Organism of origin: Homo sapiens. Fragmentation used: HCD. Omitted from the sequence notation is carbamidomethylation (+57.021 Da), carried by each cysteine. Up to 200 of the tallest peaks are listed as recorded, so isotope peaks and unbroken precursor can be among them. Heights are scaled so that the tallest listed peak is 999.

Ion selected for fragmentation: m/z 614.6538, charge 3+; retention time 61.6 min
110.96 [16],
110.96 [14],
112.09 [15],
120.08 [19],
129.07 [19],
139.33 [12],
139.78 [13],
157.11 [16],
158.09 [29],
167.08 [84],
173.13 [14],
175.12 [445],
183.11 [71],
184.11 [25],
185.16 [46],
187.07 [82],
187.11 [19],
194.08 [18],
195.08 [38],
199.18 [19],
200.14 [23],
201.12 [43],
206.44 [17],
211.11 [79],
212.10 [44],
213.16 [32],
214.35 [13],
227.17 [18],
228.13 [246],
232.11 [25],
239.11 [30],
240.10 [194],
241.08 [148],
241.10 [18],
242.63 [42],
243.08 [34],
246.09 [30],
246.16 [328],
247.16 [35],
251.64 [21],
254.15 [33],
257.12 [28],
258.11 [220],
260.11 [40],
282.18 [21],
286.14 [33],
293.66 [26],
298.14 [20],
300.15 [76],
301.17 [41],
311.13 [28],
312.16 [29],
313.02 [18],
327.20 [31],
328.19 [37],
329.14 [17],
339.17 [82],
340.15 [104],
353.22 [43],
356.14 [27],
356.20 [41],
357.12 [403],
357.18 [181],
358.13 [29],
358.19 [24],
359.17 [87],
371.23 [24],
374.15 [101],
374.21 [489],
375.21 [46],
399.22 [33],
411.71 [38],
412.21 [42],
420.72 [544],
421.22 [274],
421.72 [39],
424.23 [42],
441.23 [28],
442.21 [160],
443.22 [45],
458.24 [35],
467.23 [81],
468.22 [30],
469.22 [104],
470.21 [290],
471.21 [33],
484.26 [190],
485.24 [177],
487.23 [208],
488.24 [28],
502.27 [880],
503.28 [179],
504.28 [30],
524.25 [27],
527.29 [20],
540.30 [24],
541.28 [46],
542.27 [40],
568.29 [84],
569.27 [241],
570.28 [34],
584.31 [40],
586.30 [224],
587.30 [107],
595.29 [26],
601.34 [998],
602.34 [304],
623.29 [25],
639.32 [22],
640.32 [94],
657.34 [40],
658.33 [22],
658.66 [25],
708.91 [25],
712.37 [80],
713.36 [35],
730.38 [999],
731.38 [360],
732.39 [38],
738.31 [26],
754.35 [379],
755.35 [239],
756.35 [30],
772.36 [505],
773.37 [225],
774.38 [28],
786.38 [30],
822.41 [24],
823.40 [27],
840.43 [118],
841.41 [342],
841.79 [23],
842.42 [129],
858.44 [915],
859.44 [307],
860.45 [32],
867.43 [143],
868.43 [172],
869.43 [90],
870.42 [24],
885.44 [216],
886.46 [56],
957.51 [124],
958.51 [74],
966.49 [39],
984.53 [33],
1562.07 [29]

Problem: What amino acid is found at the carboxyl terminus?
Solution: Arginine (R).

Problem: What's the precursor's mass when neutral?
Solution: 1840.940 Da, found by subtracting 1.00728 from the m/z and multiplying the difference by 3.

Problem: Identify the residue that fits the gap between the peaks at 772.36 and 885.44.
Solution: Observed 113.08, residue mass 113.08, matched to leucine or isoleucine (L/I).

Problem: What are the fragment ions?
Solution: y1 175.12, y2 246.16, y3 374.21, y4 502.27, y4++ 251.64, y5 601.34, y5++ 301.17, y6 730.38, y7 858.44, y8 957.51, b2 260.11, b3 374.15, b4 487.23, b5 586.30, b6 657.34, b7 772.36, b8 885.44, y1-H2O 157.11, y1-NH3 158.09, y4-H2O 484.26, y4-NH3 485.24, y5-NH3 584.31, y6-H2O 712.37, y6-NH3 713.36, y6-NH3++ 357.18, y7-H2O 840.43, y7-NH3 841.41, y7-H2O++ 420.72, y9-NH3++ 527.29, b2-NH3 243.08, b3-H2O 356.14, b3-NH3 357.12, b4-H2O 469.22, b4-NH3 470.21, b5-H2O 568.29, b5-NH3 569.27, b6-H2O 639.32, b7-H2O 754.35, b8-H2O 867.43, a2 232.11, internal LV-CO 185.16, internal AD 187.07, internal NL-CO 200.14, internal LV 213.16, internal NL 228.13, internal QE-H2O 240.10, internal MN 246.09, internal QQ 257.12, internal QE 258.11, internal VAD 286.14, internal ADL 300.15, internal NLV 327.20, internal DLV 328.19, internal MNL 359.17, internal LVAD 399.22, internal MNLV 458.24, Imm-R-NH3 112.09, internal QE-H2O isotope 241.10, y2 isotope 247.16, b3-NH3 isotope 358.13, y3 isotope 375.21, y7-H2O++ isotope 421.22, y7-H2O++ 2nd isotope 421.72, b4-NH3 isotope 471.21, y4 isotope 503.28, y4 2nd isotope 504.28, b5-NH3 isotope 570.28, b5 isotope 587.30, y5 isotope 602.34, y6 isotope 731.38, y6 2nd isotope 732.39, b7-H2O isotope 755.35, b7-H2O 2nd isotope 756.35, b7 isotope 773.37, y7-NH3 isotope 842.42, y7 isotope 859.44, y7 2nd isotope 860.45, y8 isotope 958.51

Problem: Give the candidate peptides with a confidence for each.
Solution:
- QMNLVADLVQEVQQAR: 0.99

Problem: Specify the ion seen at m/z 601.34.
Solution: m/z 601.34, ion y5, the last 5 residues (VQQAR), charge 1+.

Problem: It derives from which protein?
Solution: FAS-associated death domain protein (FADD, Q13158), residues 169 to 184.